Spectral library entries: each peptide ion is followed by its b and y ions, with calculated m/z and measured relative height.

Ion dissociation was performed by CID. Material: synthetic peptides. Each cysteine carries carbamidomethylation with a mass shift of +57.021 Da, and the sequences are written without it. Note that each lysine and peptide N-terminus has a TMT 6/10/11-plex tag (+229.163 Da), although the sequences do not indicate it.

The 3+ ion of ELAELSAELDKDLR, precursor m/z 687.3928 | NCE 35
288.203 <220> [y2]
359.213 <20> [b1]
380.748 <20> [y4 2+]
472.297 <20> [b2]
494.803 <10> [y6 2+]
543.334 <20> [b3]
672.377 <50> [b4]
694.901 <10> [y10 2+]
785.461 <30> [b5]
794.941 <20> [y12 2+]
829.474 <20> [b11 2+]
851.483 <40> [y13 2+]
872.493 <20> [b6]
886.988 <999> [b12 2+]
943.530 <60> [b7]
988.599 <20> [y6]
1072.572 <20> [b8]
1300.683 <40> [b10]

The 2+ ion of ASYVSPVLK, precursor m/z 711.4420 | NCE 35
301.207 <180> [b1]
376.276 <380> [y1]
388.239 <230> [b2]
489.360 <310> [y2]
551.303 <599> [b3]
588.428 <50> [y3]
650.371 <779> [b4]
685.481 <919> [y4]
737.403 <599> [b5]
772.513 <999> [y5]
834.456 <20> [b6]
871.581 <410> [y6]
933.524 <230> [b7]
1034.645 <210> [y7]
1046.608 <230> [b8]
1121.677 <310> [y8]

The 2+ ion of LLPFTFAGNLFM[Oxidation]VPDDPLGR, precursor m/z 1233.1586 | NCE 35
442.277 <999> [y4]
456.338 <400> [b2]
557.304 <200> [y5]
700.460 <50> [b4]
769.384 <400> [y7]
801.507 <50> [b5]
868.452 <100> [y8]
948.576 <100> [b6]
1015.488 <50> [y9]
1019.613 <100> [b7]
1162.556 <50> [y10]
1190.677 <100> [b9]
1275.640 <50> [y11]
1303.761 <50> [b10]
1450.830 <100> [b11]
1696.933 <100> [b13]

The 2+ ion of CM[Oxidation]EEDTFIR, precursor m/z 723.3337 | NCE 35
390.201 <60> [b1]
435.271 <20> [y3]
536.319 <999> [y4]
537.236 <290> [b2]
651.346 <130> [y5]
666.279 <60> [b3]
780.389 <90> [y6]
795.321 <60> [b4]
909.431 <50> [y7]
910.348 <579> [b5]
1011.396 <50> [b6]
1056.467 <30> [y8]
1158.464 <80> [b7]
1271.549 <70> [b8]

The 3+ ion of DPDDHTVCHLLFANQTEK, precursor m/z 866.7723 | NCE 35
345.197 <304> [b1]
376.276 <239> [y1]
455.709 <43> [b6 2+]
505.318 <130> [y2]
557.277 <174> [b3]
585.258 <130> [b8 2+]
590.332 <22> [y8 2+]
606.366 <217> [y3]
646.874 <22> [y9 2+]
653.788 <326> [b9 2+]
672.304 <391> [b4]
710.330 <999> [b10 2+]
715.404 <87> [y10 2+]
734.425 <152> [y4]
766.872 <500> [b11 2+]
795.419 <109> [y11 2+]
809.363 <130> [b5]
840.406 <500> [b12 2+]
848.468 <500> [y5]
875.925 <152> [b13 2+]
895.477 <65> [y13 2+]
910.410 <65> [b6]
919.505 <456> [y6]
932.946 <130> [b14 2+]
964.007 <239> [y14 2+]
996.975 <152> [b15 2+]
1009.479 <174> [b7]
1021.520 <217> [y15 2+]
1047.499 <43> [b16 2+]
1066.573 <543> [y7]
1112.021 <195> [b17 2+]
1127.560 <348> [y17 2+]
1169.509 <87> [b8]
1179.657 <413> [y8]
1292.741 <109> [y9]
1306.568 <22> [b9]
1429.800 <22> [y10]
1589.831 <22> [y11]

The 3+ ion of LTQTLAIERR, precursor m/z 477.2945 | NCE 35
166.114 <811> [y2 2+]
175.119 <270> [y1]
230.635 <71> [y3 2+]
287.177 <71> [y4 2+]
322.696 <94> [y5 2+]
331.220 <94> [y2]
343.254 <71> [b1]
379.238 <94> [y6 2+]
429.761 <82> [y7 2+]
444.302 <118> [b2]
460.263 <141> [y3]
493.791 <24> [y8 2+]
544.315 <94> [y9 2+]
572.361 <235> [b3]
573.347 <223> [y4]
628.382 <999> [b9 2+]
644.384 <223> [y5]
673.408 <435> [b4]
757.468 <35> [y6]
786.492 <118> [b5]
857.529 <153> [b6]
858.516 <71> [y7]
970.613 <47> [b7]
1099.656 <411> [b8]

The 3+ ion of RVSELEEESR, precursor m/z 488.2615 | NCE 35
175.119 <90> [y1]
193.639 <20> [b1 2+]
243.174 <20> [b2 2+]
262.151 <949> [y2]
351.211 <180> [b4 2+]
386.271 <10> [b1]
391.194 <140> [y3]
446.206 <10> [y7 2+]
472.274 <240> [b6 2+]
520.236 <180> [y4]
536.795 <330> [b7 2+]
539.257 <20> [y9 2+]
572.372 <10> [b3]
601.317 <999> [b8 2+]
644.833 <110> [b9 2+]
649.279 <140> [y5]
701.414 <20> [b4]
762.363 <100> [y6]
814.498 <10> [b5]
891.405 <10> [y7]
943.541 <20> [b6]
1072.584 <10> [b7]